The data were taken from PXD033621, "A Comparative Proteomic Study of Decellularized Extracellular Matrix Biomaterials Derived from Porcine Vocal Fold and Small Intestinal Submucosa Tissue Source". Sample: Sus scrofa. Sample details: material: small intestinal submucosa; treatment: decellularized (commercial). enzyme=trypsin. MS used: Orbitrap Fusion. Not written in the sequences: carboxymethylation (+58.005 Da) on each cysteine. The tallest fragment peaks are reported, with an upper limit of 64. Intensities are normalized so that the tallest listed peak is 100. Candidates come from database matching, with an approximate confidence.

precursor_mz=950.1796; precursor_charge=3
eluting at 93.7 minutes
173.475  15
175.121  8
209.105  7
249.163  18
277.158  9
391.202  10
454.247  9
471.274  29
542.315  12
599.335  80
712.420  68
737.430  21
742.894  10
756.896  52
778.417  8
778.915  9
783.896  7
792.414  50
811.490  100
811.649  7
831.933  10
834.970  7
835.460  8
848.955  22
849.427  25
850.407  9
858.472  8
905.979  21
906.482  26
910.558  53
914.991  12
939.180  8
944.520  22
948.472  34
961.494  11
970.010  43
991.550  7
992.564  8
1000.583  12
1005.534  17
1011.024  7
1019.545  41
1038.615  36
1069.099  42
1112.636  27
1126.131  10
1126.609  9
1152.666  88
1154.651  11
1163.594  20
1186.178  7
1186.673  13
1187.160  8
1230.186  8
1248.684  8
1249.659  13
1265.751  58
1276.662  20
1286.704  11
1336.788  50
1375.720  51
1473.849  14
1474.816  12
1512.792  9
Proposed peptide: YLNSFSHVGTGIVHAINQVVLGAPAGAR, 99%
Modifications: none
Mass error: +0.9 ppm
Bond coverage: 18 of 27
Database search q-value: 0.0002
Neutral mass: 2847.517 Da
Identified fragments:
- y1, 175.12
- internal-HA, 209.11
- a2, 249.16
- b2, 277.16
- b3, 391.20
- y5-NH3, 454.25
- y5, 471.27
- y6, 542.32
- y7, 599.34
- y8, 712.42
- y15^2, 737.43
- b14^2, 756.90
- b15-NH3^2, 783.90
- b15^2, 792.41
- y9, 811.49
- b16^2, 848.96
- b17^2, 905.98
- b17^2 isotope, 906.48
- y10, 910.56
- parent-NH3^3, 944.52
- b8, 948.47
- b18-NH3^2, 961.49
- b18^2, 970.01
- y21^2, 1000.58
- b19-NH3^2, 1011.02
- b19^2, 1019.55
- y11, 1038.62
- y23^2, 1112.64
- y12, 1152.67
- y24^2, 1186.18
- y24^2 isotope, 1186.67
- y13, 1265.75
- y26^2, 1286.70
- y14, 1336.79
- b13, 1375.72
- y15, 1473.85
- b14, 1512.79